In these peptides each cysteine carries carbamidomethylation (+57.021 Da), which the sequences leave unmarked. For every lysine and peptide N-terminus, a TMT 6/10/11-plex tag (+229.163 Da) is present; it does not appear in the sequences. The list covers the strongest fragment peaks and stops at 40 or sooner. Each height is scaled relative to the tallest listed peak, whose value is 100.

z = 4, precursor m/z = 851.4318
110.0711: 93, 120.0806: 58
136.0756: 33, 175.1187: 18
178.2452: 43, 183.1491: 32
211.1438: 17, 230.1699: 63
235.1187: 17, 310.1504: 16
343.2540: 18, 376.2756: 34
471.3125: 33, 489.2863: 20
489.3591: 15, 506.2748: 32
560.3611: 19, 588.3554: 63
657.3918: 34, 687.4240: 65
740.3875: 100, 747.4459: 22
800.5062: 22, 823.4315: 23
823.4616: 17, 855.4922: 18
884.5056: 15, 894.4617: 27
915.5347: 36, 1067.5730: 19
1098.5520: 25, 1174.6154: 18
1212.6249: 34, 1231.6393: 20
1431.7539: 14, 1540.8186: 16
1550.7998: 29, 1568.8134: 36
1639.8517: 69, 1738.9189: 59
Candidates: {"TTGVVLDSGDGVTHAVPIYEGFAM[+15.9949]PHSIMR": "good, 90%"}
Mods: oxidation on M24
Chemical formula: C147[13C]4H237N38[15N]O46S2
Theoretical neutral mass: 3401.6951 Da
Mass error: +0.9 ppm
Share of listed intensity explained: 76%
Bond coverage: 14 of 29
Fragment assignments:
110.0711: 93 <immonium H>, 120.0806: 58 <immonium F>
136.0756: 33 <immonium Y>, 175.1187: 18 <y1>
178.2452: 43 <unassigned>, 183.1491: 32 <internal PI-CO>
211.1438: 17 <internal PI>, 230.1699: 63 <tag ion>
235.1187: 17 <internal PH>, 310.1504: 16 <internal THA>
343.2540: 18 <unassigned>, 376.2756: 34 <unassigned>
471.3125: 33 <unassigned>, 489.2863: 20 <b3>
489.3591: 15 <unassigned>, 506.2748: 32 <y4>
560.3611: 19 <a4>, 588.3554: 63 <b4>
657.3918: 34 <unassigned>, 687.4240: 65 <b5>
740.3875: 100 <y6>, 747.4459: 22 <unassigned>
800.5062: 22 <b6>, 823.4315: 23 <unassigned>
823.4616: 17 <unassigned>, 855.4922: 18 <unassigned>
884.5056: 15 <unassigned>, 894.4617: 27 <y8-CH4SO>
915.5347: 36 <b7>, 1067.5730: 19 <unassigned>
1098.5520: 25 <y10-CH4SO>, 1174.6154: 18 <b10>
1212.6249: 34 <unassigned>, 1231.6393: 20 <b11>
1431.7539: 14 <b13>, 1540.8186: 16 <a14>
1550.7998: 29 <b14-H2O>, 1568.8134: 36 <b14>
1639.8517: 69 <b15>, 1738.9189: 59 <b16>

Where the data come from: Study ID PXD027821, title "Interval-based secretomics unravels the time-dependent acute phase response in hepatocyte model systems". Species: Homo sapiens. Sample conditions: material: secretome (cell culture supernatant). enzyme=trypsin. Instrument = Q Exactive.